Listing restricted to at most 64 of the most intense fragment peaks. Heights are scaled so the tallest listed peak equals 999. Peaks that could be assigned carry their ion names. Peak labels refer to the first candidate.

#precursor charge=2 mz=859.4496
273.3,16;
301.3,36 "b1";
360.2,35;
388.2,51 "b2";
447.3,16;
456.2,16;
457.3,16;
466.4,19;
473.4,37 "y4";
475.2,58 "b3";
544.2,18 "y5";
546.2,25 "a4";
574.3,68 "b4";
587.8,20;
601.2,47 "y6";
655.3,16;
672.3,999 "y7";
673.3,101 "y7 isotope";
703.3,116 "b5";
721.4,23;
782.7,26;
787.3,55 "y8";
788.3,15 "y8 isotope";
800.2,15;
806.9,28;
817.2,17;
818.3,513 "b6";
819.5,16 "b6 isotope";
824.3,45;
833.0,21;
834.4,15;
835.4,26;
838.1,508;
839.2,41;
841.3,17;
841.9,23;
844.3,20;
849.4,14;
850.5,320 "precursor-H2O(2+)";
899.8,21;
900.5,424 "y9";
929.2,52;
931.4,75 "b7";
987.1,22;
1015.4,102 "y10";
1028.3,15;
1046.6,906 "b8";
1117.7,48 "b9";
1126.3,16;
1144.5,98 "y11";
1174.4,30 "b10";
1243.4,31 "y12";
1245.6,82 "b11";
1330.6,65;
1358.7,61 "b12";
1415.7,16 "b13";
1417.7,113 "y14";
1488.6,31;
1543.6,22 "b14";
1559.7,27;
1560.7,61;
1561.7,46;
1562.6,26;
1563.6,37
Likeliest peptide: [+229.1629]-ASSVEDIDAGAIGQR
Confidence: 0.99
Formula: C68[13C]4H121N20[15N]O27
Precursor mass error: +0.1 ppm
Explained intensity: 76%
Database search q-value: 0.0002
From protein: Drebrin (Dbn1, Q9QXS6)
Measured neutral mass: 1716.885 Da
Peptide ends: one end was not made by the enzyme
Residues whose order the peaks leave open: none

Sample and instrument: The origin of the sample is Mus musculus. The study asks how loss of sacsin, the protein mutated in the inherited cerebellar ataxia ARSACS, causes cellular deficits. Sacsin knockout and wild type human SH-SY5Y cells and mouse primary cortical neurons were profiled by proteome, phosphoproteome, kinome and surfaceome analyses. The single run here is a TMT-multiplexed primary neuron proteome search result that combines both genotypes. Digestion: trypsin. The data were collected using CID fragmentation. MS2 resolution: low (0.5 m/z tolerance).